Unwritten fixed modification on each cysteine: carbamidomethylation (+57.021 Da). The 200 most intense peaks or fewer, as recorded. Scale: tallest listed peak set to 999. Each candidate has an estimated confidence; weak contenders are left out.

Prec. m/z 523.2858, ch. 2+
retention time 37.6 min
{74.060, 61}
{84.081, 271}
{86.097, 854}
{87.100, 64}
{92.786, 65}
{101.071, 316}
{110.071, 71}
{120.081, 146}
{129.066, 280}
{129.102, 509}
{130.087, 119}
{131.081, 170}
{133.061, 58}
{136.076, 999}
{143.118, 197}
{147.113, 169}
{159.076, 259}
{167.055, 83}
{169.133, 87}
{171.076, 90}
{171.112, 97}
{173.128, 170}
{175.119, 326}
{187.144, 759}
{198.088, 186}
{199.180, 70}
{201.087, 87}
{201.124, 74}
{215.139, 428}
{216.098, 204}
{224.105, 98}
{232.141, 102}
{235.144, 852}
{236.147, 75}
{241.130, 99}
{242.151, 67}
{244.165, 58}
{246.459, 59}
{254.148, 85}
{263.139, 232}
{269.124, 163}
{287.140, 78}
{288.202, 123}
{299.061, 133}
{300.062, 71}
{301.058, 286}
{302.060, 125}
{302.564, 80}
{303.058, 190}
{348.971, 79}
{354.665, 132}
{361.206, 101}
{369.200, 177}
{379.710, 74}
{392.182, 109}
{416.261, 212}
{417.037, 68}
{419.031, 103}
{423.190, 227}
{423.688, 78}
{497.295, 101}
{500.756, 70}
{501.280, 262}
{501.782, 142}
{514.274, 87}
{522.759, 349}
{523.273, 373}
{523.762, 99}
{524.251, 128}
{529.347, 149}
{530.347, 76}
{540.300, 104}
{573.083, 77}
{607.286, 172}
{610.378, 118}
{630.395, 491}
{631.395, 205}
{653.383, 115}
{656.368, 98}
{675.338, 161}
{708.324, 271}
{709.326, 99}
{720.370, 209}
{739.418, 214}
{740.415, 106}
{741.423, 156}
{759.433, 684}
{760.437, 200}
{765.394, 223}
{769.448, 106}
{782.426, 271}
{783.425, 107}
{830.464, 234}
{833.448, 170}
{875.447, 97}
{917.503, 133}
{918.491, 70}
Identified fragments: 175.119 = y1 +R | 288.202 = y2 +L | 416.261 = y3 +Q | 529.347 = y4 +L | 630.395 = y5 +T | 759.433 = y6 +E | 830.464 = y7 +A | 917.503 = y8 +S | 129.066 = b2 +GA | 216.098 = b3 +S | 287.140 = b4 +A | 741.423 = y6-H2O | 198.088 = b3-H2O | 269.124 = b4-H2O | 101.071 = a2 | 514.274 = parent-H2O^2 | 74.060 = imm T | 86.097 = imm L/I | 87.100 = imm L/I isotope | 530.347 = y4 isotope | 631.395 = y5 isotope | 760.437 = y6 isotope
Call: GASAETLQLR, 0.99
Modified residues: none
Precursor mass error: +0.6 ppm
Bond coverage: 8 of 9
Protein match: formate C-acetyltransferase (CAUS1442_LOCUS8662, A0A7R9WVP8)
Observed mass: 1044.557 Da

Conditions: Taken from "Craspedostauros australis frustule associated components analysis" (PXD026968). Organism(s): Craspedostauros australis. Proteomic characterization of frustule associated components (FACs) from the fouling diatom Craspedostauros australis, to identify the polypeptide (caFAP1) that forms the cell wall coating. Anion-exchange purified FACs were analysed as gel bands, and the whole urea/DTT cell wall extract was analysed in gel pieces. Recorded for this sample: material: frustule (cell wall) extract. Digestion of the proteins employed trypsin. MS instrument: Q Exactive HF.